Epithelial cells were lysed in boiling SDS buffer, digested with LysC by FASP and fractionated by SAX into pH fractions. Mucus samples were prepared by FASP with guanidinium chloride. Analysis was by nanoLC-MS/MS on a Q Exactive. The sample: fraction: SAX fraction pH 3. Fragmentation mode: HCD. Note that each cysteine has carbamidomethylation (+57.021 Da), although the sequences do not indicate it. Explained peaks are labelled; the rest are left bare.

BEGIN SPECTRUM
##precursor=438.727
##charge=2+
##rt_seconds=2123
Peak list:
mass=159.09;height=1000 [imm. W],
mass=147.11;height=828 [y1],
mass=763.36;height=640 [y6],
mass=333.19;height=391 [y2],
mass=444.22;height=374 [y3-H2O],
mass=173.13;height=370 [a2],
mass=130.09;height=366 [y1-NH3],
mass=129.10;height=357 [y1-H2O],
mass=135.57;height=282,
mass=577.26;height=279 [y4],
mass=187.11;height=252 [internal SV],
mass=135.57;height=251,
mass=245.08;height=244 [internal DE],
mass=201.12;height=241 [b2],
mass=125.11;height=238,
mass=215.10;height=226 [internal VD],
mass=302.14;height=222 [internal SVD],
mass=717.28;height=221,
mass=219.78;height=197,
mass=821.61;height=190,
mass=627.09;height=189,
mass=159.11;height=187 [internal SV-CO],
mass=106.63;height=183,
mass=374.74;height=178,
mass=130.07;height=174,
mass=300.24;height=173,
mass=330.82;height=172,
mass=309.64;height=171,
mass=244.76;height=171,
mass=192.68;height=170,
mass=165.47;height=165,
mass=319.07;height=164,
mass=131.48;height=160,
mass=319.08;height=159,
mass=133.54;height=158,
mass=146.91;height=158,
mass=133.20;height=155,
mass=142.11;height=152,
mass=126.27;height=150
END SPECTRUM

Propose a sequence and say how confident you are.
#1 LSVDEWK	high, 98%

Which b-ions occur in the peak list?
b2.

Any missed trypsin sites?
None present.